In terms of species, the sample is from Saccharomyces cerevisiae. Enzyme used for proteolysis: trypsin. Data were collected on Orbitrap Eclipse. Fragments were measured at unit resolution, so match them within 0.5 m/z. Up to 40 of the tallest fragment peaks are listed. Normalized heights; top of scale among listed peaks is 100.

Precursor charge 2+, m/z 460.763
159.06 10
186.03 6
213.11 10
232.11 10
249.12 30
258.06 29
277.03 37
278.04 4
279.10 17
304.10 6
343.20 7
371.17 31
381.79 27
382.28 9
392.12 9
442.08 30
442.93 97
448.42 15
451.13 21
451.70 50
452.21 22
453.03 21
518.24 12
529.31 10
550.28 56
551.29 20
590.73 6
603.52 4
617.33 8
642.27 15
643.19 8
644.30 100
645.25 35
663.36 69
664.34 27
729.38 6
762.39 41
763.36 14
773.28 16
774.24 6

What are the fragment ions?
m/z 159.06: b2
m/z 258.06: b3
m/z 304.10: y2
m/z 343.20: a4
m/z 371.17: b4
m/z 381.79: y6^2
m/z 451.70: precursor-18^2
m/z 518.24: b5
m/z 550.28: y4
m/z 551.29: y4 M+1
m/z 617.33: b6
m/z 663.36: y5
m/z 664.34: y5 M+1
m/z 729.38: b7-17
m/z 762.39: y6
m/z 763.36: y6 M+1

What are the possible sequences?
SAVIFVER - fairly confident